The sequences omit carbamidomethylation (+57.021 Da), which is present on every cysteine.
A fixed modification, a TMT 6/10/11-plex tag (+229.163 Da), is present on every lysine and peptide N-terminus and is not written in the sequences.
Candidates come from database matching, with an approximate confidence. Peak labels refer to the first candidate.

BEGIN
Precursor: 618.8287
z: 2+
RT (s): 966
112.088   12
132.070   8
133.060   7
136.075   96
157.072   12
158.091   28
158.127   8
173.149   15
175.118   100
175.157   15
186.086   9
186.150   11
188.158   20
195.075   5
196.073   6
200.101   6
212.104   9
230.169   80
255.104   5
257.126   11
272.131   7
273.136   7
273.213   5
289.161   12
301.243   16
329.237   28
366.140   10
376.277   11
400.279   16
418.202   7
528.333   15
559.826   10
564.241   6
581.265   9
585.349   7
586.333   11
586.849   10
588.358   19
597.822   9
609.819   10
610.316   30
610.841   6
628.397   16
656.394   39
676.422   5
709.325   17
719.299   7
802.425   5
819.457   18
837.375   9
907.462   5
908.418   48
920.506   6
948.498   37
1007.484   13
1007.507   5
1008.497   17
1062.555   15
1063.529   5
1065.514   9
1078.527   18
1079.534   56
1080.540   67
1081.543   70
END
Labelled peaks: 175.118 -> y1 | 289.161 -> y2 | 418.202 -> y3 | 581.265 -> y4 | 709.325 -> y6 | 837.375 -> y7 | 908.418 -> y8 | 329.237 -> b1 | 400.279 -> b2 | 528.333 -> b3 | 585.349 -> b4 | 656.394 -> b5 | 819.457 -> b6 | 948.498 -> b7 | 1062.555 -> b8 | 158.091 -> y1-17 | 272.131 -> y2-17 | 564.241 -> y4-17 | 802.425 -> b6-17 | 301.243 -> a1 | 628.397 -> a5 | 920.506 -> a7 | 609.819 -> prec-18^2 | 610.316 -> prec-17^2 | 186.086 -> int. QG | 200.101 -> int. AQ | 136.075 -> Y immonium | 230.169 -> intact tag
Match: VAQGAYENR
Confidence: 99%
Modifications: only the fixed ones
Molecular formula: C50[13C]4H86N15[15N]O17
Calculated monoisotopic mass: 1235.6461 Da
Precursor mass error: -2.7 ppm
Explained intensity: 57%
Bonds covered: 8 of 8
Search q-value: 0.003
From protein: Vacuolar proton pump subunit B (HaLaN_30128, A0A6A0AEN8)
Precursor neutral mass: 1235.643 Da

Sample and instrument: Conditions of this sample: organism: Haematococcus pluvialis; material: extracellular vesicles from culture medium; treatment: high light (350 µmol/m2/s) and sodium acetate (45 mM) stress; extract: exosome protein extraction kit, tryptic peptides; method: TMT labelling, HPLC fractionation, LC-MS/MS. enzyme=trypsin.